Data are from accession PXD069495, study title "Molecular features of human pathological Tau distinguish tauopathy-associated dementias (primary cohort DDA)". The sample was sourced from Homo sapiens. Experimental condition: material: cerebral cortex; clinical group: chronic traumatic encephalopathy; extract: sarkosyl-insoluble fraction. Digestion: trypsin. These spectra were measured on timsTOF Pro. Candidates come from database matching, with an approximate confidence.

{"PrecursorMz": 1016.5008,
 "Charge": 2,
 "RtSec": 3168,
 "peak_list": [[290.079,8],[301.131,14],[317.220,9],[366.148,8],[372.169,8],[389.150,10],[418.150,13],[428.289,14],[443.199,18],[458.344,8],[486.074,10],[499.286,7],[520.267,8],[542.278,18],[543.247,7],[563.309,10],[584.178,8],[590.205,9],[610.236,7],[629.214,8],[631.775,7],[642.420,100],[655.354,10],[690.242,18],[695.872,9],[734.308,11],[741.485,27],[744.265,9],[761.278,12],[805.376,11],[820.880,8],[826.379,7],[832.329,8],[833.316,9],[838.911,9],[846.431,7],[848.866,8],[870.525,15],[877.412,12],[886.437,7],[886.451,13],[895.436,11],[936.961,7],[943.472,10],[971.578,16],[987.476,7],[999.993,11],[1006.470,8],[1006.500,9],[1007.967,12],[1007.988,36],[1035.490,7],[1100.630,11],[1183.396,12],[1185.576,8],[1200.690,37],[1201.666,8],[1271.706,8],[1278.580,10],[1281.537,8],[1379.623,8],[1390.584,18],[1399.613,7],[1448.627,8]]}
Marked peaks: 642.42 -> y6, 741.49 -> y7 +V, 870.53 -> y8 +E, 971.58 -> y9 +T, 1200.69 -> y11 +TQ, 1271.71 -> y12 +A, 290.08 -> b2 +C(+71.04)D, 690.24 -> b6, 761.28 -> b7 +A, 832.33 -> b8 +A, 1390.58 -> b13, 744.27 -> b7-NH3, 1007.99 -> precursor-NH3^2
Sequence: C(+71.04)DQGNTAATQTEVPSLVVK
Estimated confidence: fairly confident, 90%
Formula: C84H142N24O32S | Calculated monoisotopic mass: 2030.9943 Da | Precursor error: -3.6 ppm | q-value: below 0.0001 | Source protein: MORC family CW-type zinc finger protein 3 (MORC3, Q14149) | Precursor neutral mass: 2030.987 Da | Stretches of unproven order: C1-D2, Q3-T6, T9-Q10, P14-K19
Apparently also in the isolation window: YHAAVLTNSAEWEAAC(+71.04)VK, 2+, precursor 1017.49. Ions: 301.13 -> b2, 443.20 -> b4, 655.35 -> b6, 1278.58 -> y11, 1379.62 -> y12